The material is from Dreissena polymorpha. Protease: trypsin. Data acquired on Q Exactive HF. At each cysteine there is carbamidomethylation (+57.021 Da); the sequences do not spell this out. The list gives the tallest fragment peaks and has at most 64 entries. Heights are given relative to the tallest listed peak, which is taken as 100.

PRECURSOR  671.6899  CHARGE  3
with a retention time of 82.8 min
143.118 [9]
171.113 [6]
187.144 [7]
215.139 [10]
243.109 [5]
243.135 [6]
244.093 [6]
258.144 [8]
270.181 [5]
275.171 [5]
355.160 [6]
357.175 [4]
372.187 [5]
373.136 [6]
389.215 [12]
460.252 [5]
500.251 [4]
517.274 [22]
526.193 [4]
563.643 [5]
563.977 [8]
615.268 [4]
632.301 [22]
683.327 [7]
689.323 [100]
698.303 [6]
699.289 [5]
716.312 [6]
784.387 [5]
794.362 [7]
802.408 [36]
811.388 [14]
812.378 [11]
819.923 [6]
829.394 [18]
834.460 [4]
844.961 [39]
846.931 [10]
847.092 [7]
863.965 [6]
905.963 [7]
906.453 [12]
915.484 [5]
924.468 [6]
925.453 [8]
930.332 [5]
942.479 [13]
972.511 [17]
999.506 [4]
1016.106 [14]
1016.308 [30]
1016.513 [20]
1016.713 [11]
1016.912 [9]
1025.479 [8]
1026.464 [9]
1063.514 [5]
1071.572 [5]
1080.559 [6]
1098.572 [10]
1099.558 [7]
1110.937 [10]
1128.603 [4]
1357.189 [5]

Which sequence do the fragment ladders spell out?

Charge 3+ and m/z 671.6899 put the neutral mass of the precursor at 2012.048 Da.

Beginning at water plus a proton (19.018), read the y ions from the C-terminus:
y2 275.171: +256.153 = tentatively K + Q, order unknown
y3 389.215: +114.044 = N
y4 460.252: +71.037 = A
y5 517.274: +57.022 = G
y6 632.301: +115.027 = possibly D
y7 689.323: +57.022 = G
y8 802.408: +113.085 = L/I
y9 915.484: +113.076 = L/I
y10 972.511: +57.027 = G
y11 1071.572: +99.061 = V
The whole peptide (MH+) lies 941.48 above the last y ion, matching a gap, left open

Stepping through the b ions from the N-terminus, beginning from a proton (1.007):
b2 243.135: +242.128 = tentatively E + L/I, or K + N, order unknown
b3 357.175: +114.040 = N
b5 615.268: +258.093 = possibly E + E
b6 716.312: +101.044 = T
b7 829.394: +113.082 = L/I
b8 942.479: +113.085 = L/I
b(n) 1098.572: +156.093 = tentatively R, or G + V, order unknown

What the steps support is [242.128 Da]N[258.093 Da]TLLVGLLG[115.027 Da]GAN[256.153 Da]; they leave the rest open. I and L are not distinguished.

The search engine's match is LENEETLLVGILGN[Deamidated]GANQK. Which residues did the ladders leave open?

242.128 = LE (calculated 242.127)
258.093 = EE (calculated 258.085)
115.027 = N[Deamidated] (calculated 115.027)
256.153 = QK (calculated 256.154)
Its calculated mass is 2012.043 Da, and the precursor gives 2012.048.

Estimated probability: 0.99
Ions assigned:
275.171,y2
389.215,y3
460.252,y4
517.274,y5
632.301,y6
689.323,y7
802.408,y8
915.484,y9
972.511,y10
1071.572,y11
243.135,b2
357.175,b3
615.268,b5
716.312,b6
829.394,b7
942.479,b8
1098.572,b10
258.144,y2-NH3
372.187,y3-NH3
500.251,y5-NH3
698.303,b6-H2O
699.289,b6-NH3
811.388,b7-H2O
812.378,b7-NH3
924.468,b8-H2O
925.453,b8-NH3
1080.559,b10-H2O
215.139,a2
143.118,internal GI-CO
171.113,internal GI
243.109,internal NQ
244.093,internal EN
270.181,internal LVG
373.136,internal ENE